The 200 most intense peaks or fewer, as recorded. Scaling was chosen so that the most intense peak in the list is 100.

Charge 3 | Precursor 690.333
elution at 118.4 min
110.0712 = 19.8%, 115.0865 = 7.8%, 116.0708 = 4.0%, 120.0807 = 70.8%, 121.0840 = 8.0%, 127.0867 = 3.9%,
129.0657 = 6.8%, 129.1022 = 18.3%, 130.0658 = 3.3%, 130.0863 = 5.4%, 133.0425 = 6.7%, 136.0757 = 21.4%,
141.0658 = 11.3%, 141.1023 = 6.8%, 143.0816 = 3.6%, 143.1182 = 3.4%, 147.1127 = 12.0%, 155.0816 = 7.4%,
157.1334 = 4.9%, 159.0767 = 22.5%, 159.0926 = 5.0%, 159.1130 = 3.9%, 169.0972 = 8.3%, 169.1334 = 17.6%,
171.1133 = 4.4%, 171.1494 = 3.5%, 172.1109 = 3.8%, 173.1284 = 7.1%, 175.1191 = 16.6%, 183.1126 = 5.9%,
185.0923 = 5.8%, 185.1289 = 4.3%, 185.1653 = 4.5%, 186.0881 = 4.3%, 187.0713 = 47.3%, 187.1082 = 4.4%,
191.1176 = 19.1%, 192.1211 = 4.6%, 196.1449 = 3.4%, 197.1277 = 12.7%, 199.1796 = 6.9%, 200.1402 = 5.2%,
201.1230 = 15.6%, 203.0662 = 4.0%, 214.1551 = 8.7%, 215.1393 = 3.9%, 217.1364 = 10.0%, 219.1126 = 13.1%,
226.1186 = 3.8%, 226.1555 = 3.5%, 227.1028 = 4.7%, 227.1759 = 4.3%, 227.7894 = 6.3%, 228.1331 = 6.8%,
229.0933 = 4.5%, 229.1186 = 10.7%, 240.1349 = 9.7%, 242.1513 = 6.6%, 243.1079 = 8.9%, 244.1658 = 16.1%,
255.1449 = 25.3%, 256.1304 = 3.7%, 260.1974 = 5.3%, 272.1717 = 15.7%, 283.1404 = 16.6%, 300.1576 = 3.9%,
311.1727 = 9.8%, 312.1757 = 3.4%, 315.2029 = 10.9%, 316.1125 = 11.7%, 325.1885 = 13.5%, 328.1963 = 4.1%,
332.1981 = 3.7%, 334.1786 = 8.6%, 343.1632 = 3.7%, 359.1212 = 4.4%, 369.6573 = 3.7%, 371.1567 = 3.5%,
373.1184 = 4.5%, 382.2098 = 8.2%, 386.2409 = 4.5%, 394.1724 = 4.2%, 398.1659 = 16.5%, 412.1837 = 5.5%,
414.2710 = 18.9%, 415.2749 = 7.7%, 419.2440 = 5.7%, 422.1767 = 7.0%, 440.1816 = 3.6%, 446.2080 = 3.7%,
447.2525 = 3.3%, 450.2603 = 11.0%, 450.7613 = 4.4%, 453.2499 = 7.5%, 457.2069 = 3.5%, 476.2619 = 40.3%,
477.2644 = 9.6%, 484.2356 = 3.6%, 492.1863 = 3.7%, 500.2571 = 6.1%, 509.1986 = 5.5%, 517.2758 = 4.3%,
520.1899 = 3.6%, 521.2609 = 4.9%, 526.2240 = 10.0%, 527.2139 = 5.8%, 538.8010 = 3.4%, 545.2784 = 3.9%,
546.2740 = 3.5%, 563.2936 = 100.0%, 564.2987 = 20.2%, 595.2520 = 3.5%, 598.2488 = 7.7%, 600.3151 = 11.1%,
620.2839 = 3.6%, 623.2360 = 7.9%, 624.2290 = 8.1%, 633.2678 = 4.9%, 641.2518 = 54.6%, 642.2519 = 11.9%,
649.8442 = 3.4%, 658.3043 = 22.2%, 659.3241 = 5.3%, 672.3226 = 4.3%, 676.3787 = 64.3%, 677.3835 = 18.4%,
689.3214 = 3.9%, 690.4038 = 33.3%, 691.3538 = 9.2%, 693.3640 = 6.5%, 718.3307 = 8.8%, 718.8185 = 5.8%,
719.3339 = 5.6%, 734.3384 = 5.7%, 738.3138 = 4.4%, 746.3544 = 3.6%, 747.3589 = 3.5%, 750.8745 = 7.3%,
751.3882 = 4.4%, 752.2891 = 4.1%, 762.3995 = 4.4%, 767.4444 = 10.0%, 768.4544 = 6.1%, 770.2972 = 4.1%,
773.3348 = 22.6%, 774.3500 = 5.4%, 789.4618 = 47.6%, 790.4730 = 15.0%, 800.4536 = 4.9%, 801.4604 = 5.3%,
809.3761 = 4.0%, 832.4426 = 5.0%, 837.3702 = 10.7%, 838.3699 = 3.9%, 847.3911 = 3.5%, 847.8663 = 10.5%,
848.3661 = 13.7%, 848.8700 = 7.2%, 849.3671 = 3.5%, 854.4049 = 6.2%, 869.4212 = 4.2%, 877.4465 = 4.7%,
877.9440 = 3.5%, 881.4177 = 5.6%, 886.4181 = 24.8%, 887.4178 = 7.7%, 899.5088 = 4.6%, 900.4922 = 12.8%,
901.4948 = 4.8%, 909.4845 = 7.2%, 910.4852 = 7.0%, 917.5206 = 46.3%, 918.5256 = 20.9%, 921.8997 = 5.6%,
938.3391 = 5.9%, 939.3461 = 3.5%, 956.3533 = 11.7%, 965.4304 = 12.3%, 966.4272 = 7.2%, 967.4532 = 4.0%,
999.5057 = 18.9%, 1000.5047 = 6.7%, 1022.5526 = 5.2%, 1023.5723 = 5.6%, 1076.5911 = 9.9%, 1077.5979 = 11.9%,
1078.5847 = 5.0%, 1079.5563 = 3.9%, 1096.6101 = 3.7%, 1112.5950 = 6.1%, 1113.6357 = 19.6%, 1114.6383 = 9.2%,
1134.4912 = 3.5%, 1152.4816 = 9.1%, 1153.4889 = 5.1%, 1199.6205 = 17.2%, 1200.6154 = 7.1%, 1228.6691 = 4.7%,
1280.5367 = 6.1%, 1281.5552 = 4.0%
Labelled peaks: 175.1191 is y1 +R | 272.1717 is y2 +P | 419.2440 is y3 +F | 476.2619 is y4 +G | 563.2936 is y5 +S | 676.3787 is y6 +L | 789.4618 is y7 +L | 917.5206 is y8 +Q | 1113.6357 is y10 +PV | 1228.6691 is y11 +D | 877.4465 is y16++ | 187.0713 is b2 +GE | 316.1125 is b3 +E | 598.2488 is b6 +PGQ | 956.3533 is b9 +DQD | 1152.4816 is b11 +PV | 1280.5367 is b12 +Q | 255.1449 is y2-NH3 | 545.2784 is y5-H2O | 899.5088 is y8-H2O | 900.4922 is y8-NH3 | 450.2603 is y8-H2O++ | 1096.6101 is y10-NH3 | 159.0767 is a2 | 127.0867 is int. PG-CO | 155.0816 is int. PG | 169.1334 is int. PV-CO | 173.1284 is int. LS-CO | 183.1126 is int. LS-H2O | 186.0881 is int. GQ | 197.1277 is int. PV | 199.1796 is int. LL-CO | 200.1402 is int. VQ-CO | 201.1230 is int. LS | 214.1551 is int. QL-CO | 227.1028 is int. EP | 227.1759 is int. LL | 228.1331 is int. VQ | 242.1513 is int. QL | 283.1404 is int. PGQ | 325.1885 is int. PVQ | 359.1212 is int. DQD | 398.1659 is int. PGQD | 412.1837 is int. EPGQ | 526.2240 is int. PGQDQ | 641.2518 is int. PGQDQD | 120.0807 is immonium F | 121.0840 is immonium F iso1 | 450.7613 is y8-H2O++ iso1 | 477.2644 is y4 iso1 | 564.2987 is y5 iso1 | 642.2519 is int. PGQDQD iso1 | 677.3835 is y6 iso1 | 877.9440 is y16++ iso1 | 901.4948 is y8-NH3 iso1 | 918.5256 is y8 iso1 | 1114.6383 is y10 iso1 | 1153.4889 is b11 iso1
Top candidate: GEEPGQDQDPVQLLSGFPR
Confidence: high
Molecular formula: C89H137N25O32
Calculated monoisotopic mass: 2067.9861 Da
Matched intensity: 49%
Backbone bonds with an ion: 13 of 18
Taxon: Mus musculus
Precursor neutral mass: 2067.977 Da
Probably co-isolated: LDNNLDSVSLLIDHVC[+57.0215]SR (3+, m/z 690.68): 229.1186 is b2 | 343.1632 is b3 | 457.2069 is b4 | 658.3043 is y5 | 773.3348 is y6 | 886.4181 is y7 | 999.5057 is y8 | 1112.5950 is y9 | 1199.6205 is y10

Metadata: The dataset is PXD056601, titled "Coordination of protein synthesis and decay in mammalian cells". The origin of the sample is Mus musculus. Peptides were produced with trypsin as the protease. Instrument used: Orbitrap Exploris 480. Fragmentation used: HCD.